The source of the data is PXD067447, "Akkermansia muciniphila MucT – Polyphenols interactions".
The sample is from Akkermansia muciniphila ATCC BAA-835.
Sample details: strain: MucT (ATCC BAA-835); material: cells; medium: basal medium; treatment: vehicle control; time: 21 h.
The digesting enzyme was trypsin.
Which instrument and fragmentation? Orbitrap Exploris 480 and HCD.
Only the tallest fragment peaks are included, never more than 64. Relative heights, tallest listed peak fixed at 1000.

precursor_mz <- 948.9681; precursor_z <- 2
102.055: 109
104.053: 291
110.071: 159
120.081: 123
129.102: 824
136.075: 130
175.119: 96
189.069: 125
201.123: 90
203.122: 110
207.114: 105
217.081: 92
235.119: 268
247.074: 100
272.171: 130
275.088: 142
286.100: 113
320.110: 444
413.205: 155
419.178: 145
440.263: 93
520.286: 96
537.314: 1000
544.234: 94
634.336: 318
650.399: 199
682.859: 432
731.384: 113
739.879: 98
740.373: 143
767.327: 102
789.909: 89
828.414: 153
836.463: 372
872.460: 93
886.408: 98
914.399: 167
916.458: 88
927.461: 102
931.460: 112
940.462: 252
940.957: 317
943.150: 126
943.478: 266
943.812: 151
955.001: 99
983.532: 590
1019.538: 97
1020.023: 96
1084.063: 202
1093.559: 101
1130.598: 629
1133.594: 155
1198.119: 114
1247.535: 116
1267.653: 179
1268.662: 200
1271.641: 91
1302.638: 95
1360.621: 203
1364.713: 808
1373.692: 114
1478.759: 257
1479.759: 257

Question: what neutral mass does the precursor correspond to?
Multiplying (m/z − 1.00728) by 2 gives a neutral mass of 1895.922 Da.

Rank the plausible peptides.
{"GMMVNPHFFGEIPPAPR": 0.99}

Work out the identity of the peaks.
175.119,y_1
272.171,y_2
440.263,y_4
537.314,y_5
650.399,y_6
836.463,y_8
983.532,y_9
1130.598,y_10
1267.653,y_11
634.336,y_11^2
1364.713,y_12
682.859,y_12^2
1478.759,y_13
739.879,y_13^2
189.069,b_2
320.110,b_3
419.178,b_4
767.327,b_7
914.399,b_8
1247.535,b_11
1360.621,b_12
520.286,y_5-NH3
886.408,a_8
235.119,internal PH
102.055,Imm-E
104.053,Imm-M
110.071,Imm-H
120.081,Imm-F
1268.662,y_11 iso1
1479.759,y_13 iso1

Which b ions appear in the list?
b2, b3, b4, b7, b8, b11 and b12.

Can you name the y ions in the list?
y1, y2, y4, y5, y6, y8, y9, y10, y11, y12 and y13.

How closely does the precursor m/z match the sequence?
Theoretical m/z 948.9660; mass error +2.2 ppm.